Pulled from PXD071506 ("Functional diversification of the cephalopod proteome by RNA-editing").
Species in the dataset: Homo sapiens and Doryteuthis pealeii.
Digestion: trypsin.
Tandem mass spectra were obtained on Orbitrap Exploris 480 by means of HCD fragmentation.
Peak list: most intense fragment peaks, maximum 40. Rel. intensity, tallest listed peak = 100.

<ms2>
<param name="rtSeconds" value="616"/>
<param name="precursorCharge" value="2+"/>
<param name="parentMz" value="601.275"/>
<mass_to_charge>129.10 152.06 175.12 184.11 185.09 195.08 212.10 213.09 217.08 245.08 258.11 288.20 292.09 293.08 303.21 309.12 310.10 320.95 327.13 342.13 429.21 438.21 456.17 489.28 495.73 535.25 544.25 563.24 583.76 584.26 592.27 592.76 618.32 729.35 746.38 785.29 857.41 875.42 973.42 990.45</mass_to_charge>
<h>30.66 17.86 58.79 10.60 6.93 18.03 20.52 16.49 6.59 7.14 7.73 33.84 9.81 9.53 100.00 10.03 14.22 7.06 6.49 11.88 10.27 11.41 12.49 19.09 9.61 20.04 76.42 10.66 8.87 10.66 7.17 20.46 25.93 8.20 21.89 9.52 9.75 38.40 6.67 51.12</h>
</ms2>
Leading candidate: NPDEQEADKR
ID confidence: very high, 99%
Alternative assignments: none close
PTMs: none | Share of listed intensity explained: 81% | Bond coverage: 8 of 9 | Protein match: FMRFamide-related neuropeptides (FMRFa, B6E465) | Location: 286-295
Peak labels:
303.21	y2+
544.25	y9++
175.12	y1+
990.45	y8+
875.42	y7+
618.32	y5+
746.38	y6+
212.10	b2+
592.76	prec-NH3++
535.25	y9-H2O++
489.28	y4+
195.08	b2-NH3+
213.09	int(PD)
310.10	b3-NH3+
456.17	b4+
342.13	int(PDE)
438.21	y7++
184.11	a2+
429.21	y7-H2O++
309.12	b3-H2O+
857.41	y7-H2O+
495.73	y8++
729.35	y6-NH3+
258.11	int(EQ)
592.27	prec-H2O++
245.08	int(DE)
185.09	int(PD-CO)
973.42	y8-NH3+
217.08	int(DE-CO)
327.13	b3+